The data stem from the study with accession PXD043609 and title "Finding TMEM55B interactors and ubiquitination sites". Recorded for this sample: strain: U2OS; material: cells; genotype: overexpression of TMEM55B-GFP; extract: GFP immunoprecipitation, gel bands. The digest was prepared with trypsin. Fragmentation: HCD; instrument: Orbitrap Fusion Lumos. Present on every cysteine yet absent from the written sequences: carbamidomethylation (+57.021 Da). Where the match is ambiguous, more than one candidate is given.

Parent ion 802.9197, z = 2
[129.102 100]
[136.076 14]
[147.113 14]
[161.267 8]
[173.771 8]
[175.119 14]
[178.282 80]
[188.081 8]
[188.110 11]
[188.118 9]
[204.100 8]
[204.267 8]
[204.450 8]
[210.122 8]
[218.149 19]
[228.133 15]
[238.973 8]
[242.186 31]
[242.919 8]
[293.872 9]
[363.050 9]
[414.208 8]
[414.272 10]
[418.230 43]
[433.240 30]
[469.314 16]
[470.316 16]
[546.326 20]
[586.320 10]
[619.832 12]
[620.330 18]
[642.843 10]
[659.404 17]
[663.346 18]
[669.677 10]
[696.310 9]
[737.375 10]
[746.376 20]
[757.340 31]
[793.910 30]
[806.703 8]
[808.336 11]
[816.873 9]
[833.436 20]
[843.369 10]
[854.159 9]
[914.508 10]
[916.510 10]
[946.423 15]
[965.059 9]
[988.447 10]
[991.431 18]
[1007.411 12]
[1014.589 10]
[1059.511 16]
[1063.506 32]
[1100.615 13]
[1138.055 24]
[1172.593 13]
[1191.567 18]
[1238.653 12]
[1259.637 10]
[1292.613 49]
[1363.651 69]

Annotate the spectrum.
147.113 [y1 +K], 218.149 [y2 +A], 433.240 [y4 +SQ], 546.326 [y5 +L], 659.404 [y6 +L], 1063.506 [y9 +CED], 1191.567 [y10 +Q], 1292.613 [y11 +T], 1363.651 [y12 +A], 746.376 [y13(2+) +K], 242.186 [b2 +LK], 414.272 [b4 +AT], 946.423 [b8], 1059.511 [b9 +L], 1172.593 [b10 +L], 1259.637 [b11 +S], 129.102 [y1-H2O], 737.375 [y13-H2O(2+)], 793.910 [p-H2O(2+)]

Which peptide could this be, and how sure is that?
LKATQCEDLLSQAK [almost certain]

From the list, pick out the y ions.
y1, y2, y4, y5, y6, y9, y10, y11, y12 and y13.